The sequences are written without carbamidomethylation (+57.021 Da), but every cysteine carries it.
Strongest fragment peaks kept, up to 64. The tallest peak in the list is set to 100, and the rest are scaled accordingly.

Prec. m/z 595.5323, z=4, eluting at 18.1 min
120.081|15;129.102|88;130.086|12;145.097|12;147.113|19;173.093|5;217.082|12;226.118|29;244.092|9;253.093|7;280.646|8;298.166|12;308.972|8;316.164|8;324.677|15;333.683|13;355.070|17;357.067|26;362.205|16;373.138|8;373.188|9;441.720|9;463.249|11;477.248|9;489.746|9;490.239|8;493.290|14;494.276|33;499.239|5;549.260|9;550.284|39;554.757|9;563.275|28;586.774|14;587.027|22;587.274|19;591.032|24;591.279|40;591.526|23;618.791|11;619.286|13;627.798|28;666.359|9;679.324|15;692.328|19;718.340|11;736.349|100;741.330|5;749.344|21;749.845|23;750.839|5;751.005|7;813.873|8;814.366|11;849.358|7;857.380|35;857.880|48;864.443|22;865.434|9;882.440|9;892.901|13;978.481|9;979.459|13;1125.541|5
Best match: KIN[Deamidated]HTASENEEFNKGESTSQK, 0.99
Chemical formula: C98H155N29O40
Error: +0.6 ppm
Organism: Homo sapiens
Neutral mass: 2378.100 Da
Order taken from the database: I2-H4, S19-Q20
Assignments: y7 = 736.349; y1-H2O = 129.102; y15(2+) M+1 = 857.880; parent-NH3(4+) = 591.279; y5 = 550.284; y15(2+) = 857.380; b4 = 494.276; y11(2+) = 627.798; y10(2+) = 563.275; parent-H2O(4+) = 591.032; parent-NH3(4+) M+1 = 591.526; y13(2+) M+1 = 749.845; y8 = 864.443; y13(2+) = 749.344; y12(2+) = 692.328; y1 = 147.113; y3 = 362.205; y6 = 679.324; b6-H2O(2+) = 324.677; Imm-F = 120.081; y16(2+) = 892.901; b6(2+) = 333.683; b9-NH3 = 979.459; y11-NH3(2+) = 619.286; internal-SE = 217.082; y1-NH3 = 130.086; b5(2+) = 298.166; y4 = 463.249; y11-H2O(2+) = 618.791; y7-H2O = 718.340; b8 = 882.440; y9(2+) = 489.746; b6 = 666.359; b4-NH3 = 477.248; y9 = 978.481; b10-NH3(2+) = 554.757; b8(2+) = 441.720; internal-EN = 244.092; y14(2+) = 813.873; internal-ENE = 373.138; y20(3+) = 751.005; internal-N[Deamidated]H = 253.093; y10 = 1125.541; y3-NH3(2+) = 173.093

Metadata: Sample source (organism): Homo sapiens. The protein sample was treated with trypsin for digestion. The peptide ions were fragmented by HCD.